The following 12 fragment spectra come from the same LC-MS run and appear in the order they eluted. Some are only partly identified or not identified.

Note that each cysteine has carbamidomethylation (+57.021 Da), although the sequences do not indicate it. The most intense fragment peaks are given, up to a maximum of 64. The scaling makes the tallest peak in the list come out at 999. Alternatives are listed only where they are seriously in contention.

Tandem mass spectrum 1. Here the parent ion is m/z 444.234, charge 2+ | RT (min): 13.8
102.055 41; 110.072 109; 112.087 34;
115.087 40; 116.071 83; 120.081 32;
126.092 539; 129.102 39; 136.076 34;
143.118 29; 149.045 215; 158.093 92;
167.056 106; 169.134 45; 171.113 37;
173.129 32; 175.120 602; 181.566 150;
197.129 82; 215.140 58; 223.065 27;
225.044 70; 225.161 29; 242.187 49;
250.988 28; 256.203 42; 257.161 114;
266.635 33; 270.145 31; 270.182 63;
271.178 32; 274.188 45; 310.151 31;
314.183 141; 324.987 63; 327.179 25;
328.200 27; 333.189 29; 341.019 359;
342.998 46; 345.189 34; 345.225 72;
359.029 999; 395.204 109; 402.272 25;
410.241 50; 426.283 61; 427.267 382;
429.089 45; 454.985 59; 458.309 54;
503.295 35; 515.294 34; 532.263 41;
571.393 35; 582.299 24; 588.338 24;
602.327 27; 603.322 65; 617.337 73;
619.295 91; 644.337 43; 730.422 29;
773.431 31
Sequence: no reliable match
Observed mass: 886.453 Da

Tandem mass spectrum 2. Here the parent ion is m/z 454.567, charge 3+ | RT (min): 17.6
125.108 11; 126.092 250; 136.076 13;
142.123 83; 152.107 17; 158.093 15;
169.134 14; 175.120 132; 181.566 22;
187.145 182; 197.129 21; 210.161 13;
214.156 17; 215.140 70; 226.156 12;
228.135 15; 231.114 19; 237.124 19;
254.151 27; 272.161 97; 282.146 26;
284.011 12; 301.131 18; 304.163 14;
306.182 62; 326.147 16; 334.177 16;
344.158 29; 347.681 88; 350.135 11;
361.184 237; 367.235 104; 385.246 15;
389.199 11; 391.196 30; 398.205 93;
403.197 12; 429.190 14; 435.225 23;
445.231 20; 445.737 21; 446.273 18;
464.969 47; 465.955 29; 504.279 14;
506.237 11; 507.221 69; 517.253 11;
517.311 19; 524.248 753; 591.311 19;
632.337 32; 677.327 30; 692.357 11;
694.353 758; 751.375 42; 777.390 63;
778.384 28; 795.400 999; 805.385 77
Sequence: YHQAK(ac)TSLTDR
Posterior probability: 90%
Chemical formula: C58H92N18O20 | Monoisotopic mass: 1360.6735 Da | Observed mass: 1360.679 Da
Assignments: 175.120 = y1, 391.196 = y3, 504.279 = y4, 591.311 = y5, 692.357 = y6, 301.131 = b2, 429.190 = b3, 158.093 = y1-NH3, 126.092 = Imm-K(ac)-NH3, 136.076 = Imm-Y

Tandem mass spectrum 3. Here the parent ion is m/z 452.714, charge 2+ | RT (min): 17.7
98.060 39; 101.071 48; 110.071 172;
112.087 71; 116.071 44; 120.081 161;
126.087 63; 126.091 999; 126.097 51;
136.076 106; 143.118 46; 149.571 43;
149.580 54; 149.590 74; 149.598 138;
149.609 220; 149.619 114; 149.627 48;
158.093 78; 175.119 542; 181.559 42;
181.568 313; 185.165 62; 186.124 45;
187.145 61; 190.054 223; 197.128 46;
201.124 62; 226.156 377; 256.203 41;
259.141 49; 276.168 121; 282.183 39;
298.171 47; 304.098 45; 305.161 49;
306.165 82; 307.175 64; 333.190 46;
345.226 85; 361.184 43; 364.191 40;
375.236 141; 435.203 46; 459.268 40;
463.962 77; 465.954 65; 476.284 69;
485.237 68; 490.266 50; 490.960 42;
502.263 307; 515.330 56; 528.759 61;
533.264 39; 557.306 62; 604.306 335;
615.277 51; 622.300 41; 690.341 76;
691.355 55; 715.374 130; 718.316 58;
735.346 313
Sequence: (ac)-M(ox)NVPETR
Posterior probability: 80%
Alternatives: another sequence or form, probability 20%
Observed mass: 903.413 Da
Assignments: 175.119 = y1, 276.168 = y2, 502.263 = y4, 715.374 = y6, 190.054 = b1, 304.098 = b2, 158.093 = y1-NH3, 259.141 = y2-NH3, 485.237 = y4-NH3, 112.087 = Imm-R-NH3

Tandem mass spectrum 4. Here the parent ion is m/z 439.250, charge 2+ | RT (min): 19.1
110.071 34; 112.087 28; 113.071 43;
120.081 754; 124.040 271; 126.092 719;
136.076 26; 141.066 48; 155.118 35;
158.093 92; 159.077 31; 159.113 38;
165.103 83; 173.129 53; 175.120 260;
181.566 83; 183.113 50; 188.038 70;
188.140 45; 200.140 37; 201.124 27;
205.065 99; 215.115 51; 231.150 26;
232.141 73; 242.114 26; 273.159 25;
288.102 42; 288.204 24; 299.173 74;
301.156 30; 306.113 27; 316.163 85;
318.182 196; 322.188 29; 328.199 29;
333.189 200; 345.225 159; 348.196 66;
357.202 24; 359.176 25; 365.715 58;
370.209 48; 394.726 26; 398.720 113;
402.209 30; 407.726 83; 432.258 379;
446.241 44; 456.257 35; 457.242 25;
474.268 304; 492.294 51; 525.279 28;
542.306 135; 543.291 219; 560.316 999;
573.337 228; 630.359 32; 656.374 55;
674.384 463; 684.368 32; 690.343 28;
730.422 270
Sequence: FK(ac)QVTGR
Posterior probability: 98%
Chemical formula: C39H64N12O11 | Monoisotopic mass: 876.4818 Da | Observed mass: 876.485 Da
Assignments: 175.120 = y1, 232.141 = y2, 333.189 = y3, 432.258 = y4, 560.316 = y5, 730.422 = y6, 365.715 = y6++, 318.182 = b2, 446.241 = b3, 273.159 = b4++, 158.093 = y1-NH3, 215.115 = y2-NH3, 316.163 = y3-NH3, 542.306 = y5-H2O, 543.291 = y5-NH3, 357.202 = y6-NH3++, 301.156 = b2-NH3, 141.066 = internal TG-H2O, 159.077 = internal TG, 173.129 = internal VT-CO, 183.113 = internal VT-H2O, 201.124 = internal VT, 299.173 = internal K(ac)Q, 112.087 = Imm-R-NH3, 120.081 = Imm-F, 126.092 = Imm-K(ac)-NH3

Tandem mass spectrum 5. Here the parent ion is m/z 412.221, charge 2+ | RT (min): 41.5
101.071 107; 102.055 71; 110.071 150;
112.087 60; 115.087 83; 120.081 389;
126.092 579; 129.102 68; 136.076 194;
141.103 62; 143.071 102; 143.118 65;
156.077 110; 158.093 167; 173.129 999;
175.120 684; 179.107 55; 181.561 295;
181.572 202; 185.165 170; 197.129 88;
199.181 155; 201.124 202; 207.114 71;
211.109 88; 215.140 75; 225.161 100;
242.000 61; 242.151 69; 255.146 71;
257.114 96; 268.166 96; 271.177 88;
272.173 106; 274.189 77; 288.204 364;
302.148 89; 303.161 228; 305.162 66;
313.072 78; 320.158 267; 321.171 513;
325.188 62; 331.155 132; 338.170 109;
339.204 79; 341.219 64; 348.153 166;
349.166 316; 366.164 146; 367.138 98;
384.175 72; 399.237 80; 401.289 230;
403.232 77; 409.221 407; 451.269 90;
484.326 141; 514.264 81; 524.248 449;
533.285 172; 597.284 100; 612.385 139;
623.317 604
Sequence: SLVDSFR
Posterior probability: 55%
Alternatives: another sequence or form, probability 45%
Observed mass: 822.427 Da
Assignments: 175.120 = y1, 409.221 = y3, 524.248 = y4, 623.317 = y5, 201.124 = b2, 158.093 = y1-NH3, 305.162 = y2-NH3, 303.161 = y5-H2O++, 173.129 = a2, 112.087 = Imm-R-NH3, 120.081 = Imm-F

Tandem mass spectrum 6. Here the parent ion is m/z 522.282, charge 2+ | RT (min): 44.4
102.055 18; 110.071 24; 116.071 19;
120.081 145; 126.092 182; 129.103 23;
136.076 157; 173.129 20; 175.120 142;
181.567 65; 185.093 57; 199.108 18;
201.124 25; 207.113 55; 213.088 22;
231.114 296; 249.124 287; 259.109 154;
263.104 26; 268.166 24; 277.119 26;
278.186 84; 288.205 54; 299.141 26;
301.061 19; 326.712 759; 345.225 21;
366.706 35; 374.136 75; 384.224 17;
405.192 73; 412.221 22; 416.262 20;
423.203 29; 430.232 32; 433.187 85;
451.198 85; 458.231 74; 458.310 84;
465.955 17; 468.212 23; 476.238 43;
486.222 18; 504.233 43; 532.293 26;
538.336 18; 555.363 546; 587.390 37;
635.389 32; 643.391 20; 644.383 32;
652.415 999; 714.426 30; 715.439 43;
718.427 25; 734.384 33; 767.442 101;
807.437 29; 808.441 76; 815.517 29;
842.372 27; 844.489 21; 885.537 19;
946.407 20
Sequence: EFDPPK(ac)LR
Posterior probability: 95%
Chemical formula: C48H74N12O14 | Monoisotopic mass: 1042.5447 Da | Observed mass: 1042.549 Da
Assignments: 175.120 = y1, 288.205 = y2, 458.310 = y3, 555.363 = y4, 278.186 = y4++, 652.415 = y5, 326.712 = y5++, 767.442 = y6, 384.224 = y6++, 277.119 = b2, 538.336 = y4-NH3, 635.389 = y5-NH3, 259.109 = b2-H2O, 374.136 = b3-H2O, 102.055 = a1, 249.124 = a2, 185.093 = internal DP-CO, 213.088 = internal DP, 263.104 = internal FD, 268.166 = internal PK(ac), 120.081 = Imm-F, 126.092 = Imm-K(ac)-NH3

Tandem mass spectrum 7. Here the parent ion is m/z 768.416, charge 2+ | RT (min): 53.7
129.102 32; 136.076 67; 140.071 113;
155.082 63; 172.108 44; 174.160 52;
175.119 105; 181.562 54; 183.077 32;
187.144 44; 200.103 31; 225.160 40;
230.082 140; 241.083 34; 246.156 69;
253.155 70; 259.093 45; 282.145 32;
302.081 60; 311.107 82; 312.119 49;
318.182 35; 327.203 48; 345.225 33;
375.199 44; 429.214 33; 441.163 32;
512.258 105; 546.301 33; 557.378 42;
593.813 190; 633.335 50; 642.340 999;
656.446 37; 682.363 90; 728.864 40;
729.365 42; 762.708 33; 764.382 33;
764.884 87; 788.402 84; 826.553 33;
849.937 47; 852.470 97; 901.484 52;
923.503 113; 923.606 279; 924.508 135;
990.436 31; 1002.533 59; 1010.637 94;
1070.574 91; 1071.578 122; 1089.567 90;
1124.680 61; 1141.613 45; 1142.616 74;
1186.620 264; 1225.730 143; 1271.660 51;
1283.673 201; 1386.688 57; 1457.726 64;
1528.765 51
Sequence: (ac)-PLPPSTLNQK(ac)SNR
Posterior probability: 99%
Chemical formula: C66H110N20O22 | Monoisotopic mass: 1534.8104 Da | Observed mass: 1534.817 Da
Assignments: 175.119 = y1, 546.301 = y4, 788.402 = y6, 901.484 = y7, 1002.533 = y8, 1089.567 = y9, 1186.620 = y10, 593.813 = y10++, 1283.673 = y11, 642.340 = y11++, 140.071 = b1, 253.155 = b2, 633.335 = y11-H2O++, 1142.616 = b10-H2O, 225.160 = a2, 282.145 = internal PPS

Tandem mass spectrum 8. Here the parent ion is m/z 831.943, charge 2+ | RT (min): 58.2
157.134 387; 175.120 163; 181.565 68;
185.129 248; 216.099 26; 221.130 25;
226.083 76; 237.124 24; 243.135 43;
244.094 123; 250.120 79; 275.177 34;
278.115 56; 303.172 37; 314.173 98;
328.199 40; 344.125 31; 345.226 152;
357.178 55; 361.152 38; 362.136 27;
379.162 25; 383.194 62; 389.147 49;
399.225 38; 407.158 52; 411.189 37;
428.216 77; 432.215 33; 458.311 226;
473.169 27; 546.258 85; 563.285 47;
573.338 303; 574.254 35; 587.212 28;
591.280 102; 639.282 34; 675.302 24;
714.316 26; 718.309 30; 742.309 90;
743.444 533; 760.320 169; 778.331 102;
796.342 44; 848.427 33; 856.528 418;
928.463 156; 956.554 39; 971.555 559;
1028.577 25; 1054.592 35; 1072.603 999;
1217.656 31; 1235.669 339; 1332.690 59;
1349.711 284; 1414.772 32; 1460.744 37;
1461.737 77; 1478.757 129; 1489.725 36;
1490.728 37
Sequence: unknown
Observed mass: 1661.871 Da

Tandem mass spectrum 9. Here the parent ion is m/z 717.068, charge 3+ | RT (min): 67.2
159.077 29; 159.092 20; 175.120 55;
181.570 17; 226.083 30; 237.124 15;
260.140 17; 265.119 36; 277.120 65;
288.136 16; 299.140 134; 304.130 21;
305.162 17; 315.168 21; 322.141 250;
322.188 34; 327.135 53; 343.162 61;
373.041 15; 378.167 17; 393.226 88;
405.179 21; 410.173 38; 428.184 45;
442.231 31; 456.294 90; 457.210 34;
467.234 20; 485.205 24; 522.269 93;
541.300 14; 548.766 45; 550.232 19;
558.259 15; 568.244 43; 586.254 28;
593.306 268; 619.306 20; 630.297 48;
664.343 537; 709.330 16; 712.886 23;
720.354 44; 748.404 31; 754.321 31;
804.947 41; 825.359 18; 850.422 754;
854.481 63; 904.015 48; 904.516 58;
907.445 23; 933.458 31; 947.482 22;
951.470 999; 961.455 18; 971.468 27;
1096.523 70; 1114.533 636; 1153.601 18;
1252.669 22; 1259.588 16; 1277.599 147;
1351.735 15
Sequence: none found
Observed mass: 2148.182 Da

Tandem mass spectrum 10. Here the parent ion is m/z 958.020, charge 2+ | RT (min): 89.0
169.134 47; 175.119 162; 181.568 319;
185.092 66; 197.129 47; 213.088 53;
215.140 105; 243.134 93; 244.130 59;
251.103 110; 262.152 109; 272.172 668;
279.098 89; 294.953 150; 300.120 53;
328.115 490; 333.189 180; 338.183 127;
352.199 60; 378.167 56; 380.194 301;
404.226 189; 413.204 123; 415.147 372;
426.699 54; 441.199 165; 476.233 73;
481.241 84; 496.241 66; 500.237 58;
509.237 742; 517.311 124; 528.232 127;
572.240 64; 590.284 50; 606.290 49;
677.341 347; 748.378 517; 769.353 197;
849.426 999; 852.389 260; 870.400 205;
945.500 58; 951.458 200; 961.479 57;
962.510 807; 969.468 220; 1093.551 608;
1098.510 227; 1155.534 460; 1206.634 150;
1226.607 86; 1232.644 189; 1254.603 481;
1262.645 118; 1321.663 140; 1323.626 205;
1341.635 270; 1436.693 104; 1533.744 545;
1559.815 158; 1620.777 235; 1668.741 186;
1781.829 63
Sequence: ELIPSISK(ac)YYLLDYR
Posterior probability: 30%
Alternatives: another sequence or form, probability 70%
Observed mass: 1914.025 Da
Assignments: 175.119 = y1, 338.183 = y2, 1262.645 = y9, 1559.815 = y12, 243.134 = b2, 215.140 = a2

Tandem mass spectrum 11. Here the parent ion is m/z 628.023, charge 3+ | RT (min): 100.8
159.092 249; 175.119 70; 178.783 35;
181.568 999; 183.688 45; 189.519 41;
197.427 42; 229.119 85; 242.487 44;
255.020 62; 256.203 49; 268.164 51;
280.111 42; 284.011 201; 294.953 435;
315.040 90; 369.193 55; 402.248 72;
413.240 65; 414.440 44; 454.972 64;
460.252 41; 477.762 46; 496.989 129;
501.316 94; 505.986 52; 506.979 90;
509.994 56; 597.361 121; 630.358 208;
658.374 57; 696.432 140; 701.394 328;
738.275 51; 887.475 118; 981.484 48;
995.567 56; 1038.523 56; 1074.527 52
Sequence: K(ac)IELAVLDAWAEVVQR
Posterior probability: 95%
Chemical formula: C86H140N22O25 | Monoisotopic mass: 1881.0360 Da | Observed mass: 1881.047 Da
Assignments: 175.119 = y1, 402.248 = y3, 501.316 = y4, 630.358 = y5, 701.394 = y6, 887.475 = y7, 413.240 = b3, 597.361 = b5, 696.432 = b6, 256.203 = a2, 159.092 = Imm-W

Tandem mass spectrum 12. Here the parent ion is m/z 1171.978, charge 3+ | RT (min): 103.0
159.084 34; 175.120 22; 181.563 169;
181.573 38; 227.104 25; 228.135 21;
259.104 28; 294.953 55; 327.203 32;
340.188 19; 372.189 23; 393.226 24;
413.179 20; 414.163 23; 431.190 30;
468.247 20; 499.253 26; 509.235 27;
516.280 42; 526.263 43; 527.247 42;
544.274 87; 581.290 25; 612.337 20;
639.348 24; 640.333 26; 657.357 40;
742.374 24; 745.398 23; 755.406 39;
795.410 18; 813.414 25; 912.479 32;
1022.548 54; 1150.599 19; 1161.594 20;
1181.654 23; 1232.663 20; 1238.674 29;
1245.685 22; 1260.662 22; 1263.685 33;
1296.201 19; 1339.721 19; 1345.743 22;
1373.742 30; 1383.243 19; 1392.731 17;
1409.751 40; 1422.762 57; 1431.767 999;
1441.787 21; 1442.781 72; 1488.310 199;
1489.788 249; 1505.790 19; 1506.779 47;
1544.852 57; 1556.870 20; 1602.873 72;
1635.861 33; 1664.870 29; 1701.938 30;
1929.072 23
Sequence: unknown
Observed mass: 3512.912 Da

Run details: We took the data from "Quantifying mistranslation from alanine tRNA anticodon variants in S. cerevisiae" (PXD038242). The sample analysed here came from Saccharomyces cerevisiae. Experimental condition: material: cells; medium: medium lacking leucine and uracil. The protease used was trypsin. Spectra were recorded on Orbitrap Eclipse using HCD fragmentation.